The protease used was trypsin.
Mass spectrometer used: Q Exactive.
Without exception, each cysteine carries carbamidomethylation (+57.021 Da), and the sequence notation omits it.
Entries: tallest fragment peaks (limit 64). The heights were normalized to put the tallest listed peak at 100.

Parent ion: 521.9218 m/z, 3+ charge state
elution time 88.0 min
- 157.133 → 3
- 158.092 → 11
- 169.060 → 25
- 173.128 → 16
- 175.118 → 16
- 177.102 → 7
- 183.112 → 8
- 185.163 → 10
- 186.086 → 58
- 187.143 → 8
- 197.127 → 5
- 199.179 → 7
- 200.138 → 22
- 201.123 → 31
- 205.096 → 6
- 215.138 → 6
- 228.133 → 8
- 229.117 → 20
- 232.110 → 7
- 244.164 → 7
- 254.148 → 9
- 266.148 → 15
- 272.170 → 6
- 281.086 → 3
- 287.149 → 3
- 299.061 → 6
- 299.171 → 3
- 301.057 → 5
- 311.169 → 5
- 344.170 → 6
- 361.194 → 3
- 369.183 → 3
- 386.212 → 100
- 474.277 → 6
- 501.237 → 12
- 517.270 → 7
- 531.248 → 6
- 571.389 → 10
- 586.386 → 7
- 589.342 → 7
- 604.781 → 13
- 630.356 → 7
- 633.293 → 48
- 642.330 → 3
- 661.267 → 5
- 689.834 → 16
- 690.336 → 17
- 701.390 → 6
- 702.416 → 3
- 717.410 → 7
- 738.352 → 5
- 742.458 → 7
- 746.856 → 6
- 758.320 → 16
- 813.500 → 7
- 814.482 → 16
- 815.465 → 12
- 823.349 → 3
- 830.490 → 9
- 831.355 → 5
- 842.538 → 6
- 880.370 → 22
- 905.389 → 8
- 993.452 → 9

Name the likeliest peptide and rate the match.
ANLGFRFPCDGPGR
Assignment confidence: near certain, 99%

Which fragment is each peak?
386.21 = y4 | 186.09 = b2 | 633.29 = y11++ | 169.06 = b2-NH3 | 200.14 = internal-NL-CO | 690.34 = y12++ isotope | 689.83 = y12++ | 758.32 = y7 | 175.12 = y1 | 604.78 = y10++ | 501.24 = y5 | 158.09 = a2 | 905.39 = y8 | 228.13 = internal-NL | 177.10 = internal-GF-CO | 474.28 = internal-LGFR | 531.25 = y9++ | 746.86 = y13++ | 205.10 = internal-GF | 661.27 = y6 | 361.19 = internal-GFR | 369.18 = y4-NH3 | 642.33 = b6-NH3 | 299.17 = b3

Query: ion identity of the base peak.
The identity of the m/z 386.212 peak is y4: the last 4 residues (GPGR), charge 1+.

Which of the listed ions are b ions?
b2 and b3.

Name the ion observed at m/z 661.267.
The signal at m/z 661.267 corresponds to y6, namely the last 6 residues (CDGPGR), charge 1+.